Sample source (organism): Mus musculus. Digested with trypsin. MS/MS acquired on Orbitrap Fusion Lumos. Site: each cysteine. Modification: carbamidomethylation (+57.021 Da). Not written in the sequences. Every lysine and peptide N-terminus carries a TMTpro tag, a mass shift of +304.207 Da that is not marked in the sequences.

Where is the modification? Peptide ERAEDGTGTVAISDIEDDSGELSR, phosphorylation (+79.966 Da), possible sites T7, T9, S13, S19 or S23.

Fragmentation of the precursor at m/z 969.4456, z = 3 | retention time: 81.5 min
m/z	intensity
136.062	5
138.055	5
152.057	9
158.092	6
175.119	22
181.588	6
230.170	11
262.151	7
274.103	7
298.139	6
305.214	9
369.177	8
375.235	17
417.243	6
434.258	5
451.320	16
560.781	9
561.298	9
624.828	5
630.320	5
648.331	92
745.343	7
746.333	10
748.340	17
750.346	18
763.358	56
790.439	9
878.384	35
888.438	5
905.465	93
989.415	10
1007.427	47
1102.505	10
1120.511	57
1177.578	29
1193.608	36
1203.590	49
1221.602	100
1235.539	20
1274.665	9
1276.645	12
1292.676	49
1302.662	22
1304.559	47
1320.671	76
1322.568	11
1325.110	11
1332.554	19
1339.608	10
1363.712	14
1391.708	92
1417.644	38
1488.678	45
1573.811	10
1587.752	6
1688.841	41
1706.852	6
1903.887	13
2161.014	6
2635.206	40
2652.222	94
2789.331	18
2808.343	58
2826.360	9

Checked against b9 at 1221.602, b10 at 1320.671 and b11 at 1391.708: S13 fits, no fit for T9. b9 at 1221.602, b10 at 1320.671 and b11 at 1391.708 will fit S13 but will not fit T7. The site that agrees with y6 at 648.331, y7 at 763.358 and y10 at 1120.511 is S13 and not S19. Site: S13. Peptide: ERAEDGTGTVAIS(ph)DIEDDSGELSR.

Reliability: 99%
Fragment matches:
| m/z | ion |
|---|---|
| 158.092 | y1-NH3 |
| 175.119 | y1 |
| 262.151 | y2 |
| 274.103 | int DGT |
| 305.214 | cleaved tag |
| 375.235 | y3 |
| 434.258 | b1 |
| 560.781 | b8(2+) |
| 561.298 | y5 |
| 630.320 | y6-H2O |
| 648.331 | y6 |
| 745.343 | y7-H2O |
| 746.333 | y7-NH3 |
| 763.358 | y7 |
| 790.439 | b4 |
| 878.384 | y8 |
| 888.438 | b5-NH3 |
| 905.465 | b5 |
| 989.415 | y9-H2O |
| 1007.427 | y9 |
| 1102.505 | y10-H2O |
| 1120.511 | y10 |
| 1193.608 | a9 |
| 1203.590 | b9-H2O |
| 1221.602 | b9 |
| 1235.539 | y11 |
| 1292.676 | a10 |
| 1302.662 | b10-H2O |
| 1304.559 | y12-H3PO4 |
| 1320.671 | b10 |
| 1363.712 | a11 |
| 1391.708 | b11 |
| 1417.644 | y13-H3PO4 |
| 1488.678 | y14-H3PO4 |
| 1573.811 | b13-H3PO4 |
| 1587.752 | y15-H3PO4 |
| 1688.841 | b14-H3PO4 |
| 1903.887 | y19-H3PO4 |
| 2161.014 | b18-H3PO4 |